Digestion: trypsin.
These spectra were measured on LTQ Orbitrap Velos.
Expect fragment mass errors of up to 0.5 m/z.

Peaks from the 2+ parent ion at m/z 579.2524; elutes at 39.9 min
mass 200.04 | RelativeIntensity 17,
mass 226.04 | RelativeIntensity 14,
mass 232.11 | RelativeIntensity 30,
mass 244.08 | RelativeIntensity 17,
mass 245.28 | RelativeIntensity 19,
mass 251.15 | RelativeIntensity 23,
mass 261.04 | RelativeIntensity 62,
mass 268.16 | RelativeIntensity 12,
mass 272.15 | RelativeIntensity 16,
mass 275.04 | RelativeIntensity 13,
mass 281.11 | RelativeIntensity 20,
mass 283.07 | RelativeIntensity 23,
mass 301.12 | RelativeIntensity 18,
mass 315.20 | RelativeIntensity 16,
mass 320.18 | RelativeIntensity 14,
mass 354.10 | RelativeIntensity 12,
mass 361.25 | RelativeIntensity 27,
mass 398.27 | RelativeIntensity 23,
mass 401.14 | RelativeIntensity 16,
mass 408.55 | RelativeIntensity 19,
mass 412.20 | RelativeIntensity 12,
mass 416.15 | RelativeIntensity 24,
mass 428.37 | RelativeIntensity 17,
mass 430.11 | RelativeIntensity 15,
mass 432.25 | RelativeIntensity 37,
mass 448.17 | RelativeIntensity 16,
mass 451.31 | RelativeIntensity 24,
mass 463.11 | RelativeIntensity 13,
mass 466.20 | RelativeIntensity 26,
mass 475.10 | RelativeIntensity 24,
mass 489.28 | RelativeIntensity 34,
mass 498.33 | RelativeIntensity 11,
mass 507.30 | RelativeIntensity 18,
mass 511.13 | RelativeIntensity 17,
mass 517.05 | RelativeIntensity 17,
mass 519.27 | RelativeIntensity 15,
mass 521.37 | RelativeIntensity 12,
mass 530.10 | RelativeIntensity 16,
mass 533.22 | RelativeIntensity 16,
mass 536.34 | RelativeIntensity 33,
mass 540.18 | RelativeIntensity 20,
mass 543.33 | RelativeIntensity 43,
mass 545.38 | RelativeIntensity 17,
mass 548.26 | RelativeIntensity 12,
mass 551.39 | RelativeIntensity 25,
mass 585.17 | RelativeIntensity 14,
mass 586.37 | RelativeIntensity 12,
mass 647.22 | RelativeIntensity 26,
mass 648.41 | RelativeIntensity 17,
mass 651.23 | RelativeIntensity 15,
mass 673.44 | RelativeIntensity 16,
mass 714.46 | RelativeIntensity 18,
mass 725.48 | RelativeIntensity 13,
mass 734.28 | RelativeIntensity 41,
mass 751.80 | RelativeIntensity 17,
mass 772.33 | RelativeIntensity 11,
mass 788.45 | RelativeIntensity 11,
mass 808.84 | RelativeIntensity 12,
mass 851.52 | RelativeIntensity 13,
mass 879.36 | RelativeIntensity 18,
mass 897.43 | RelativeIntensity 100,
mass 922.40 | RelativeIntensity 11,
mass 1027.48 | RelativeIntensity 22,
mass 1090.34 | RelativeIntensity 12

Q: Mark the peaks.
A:
- y2 +GR, 232.11
- y3 +E, 361.25
- y4 +A, 432.25
- y5 +G, 489.28
- y5^2+, 245.28
- y7 +AS, 647.22
- y8 +S, 734.28
- y9 +Y, 897.43
- b2 +ME, 261.04
- b4 +YS, 511.13
- y9-H2O, 879.36
- b6-H2O, 651.23

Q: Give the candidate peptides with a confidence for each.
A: MEYSASGAEGR
Conf.: firm
Lower-ranked matches: nothing close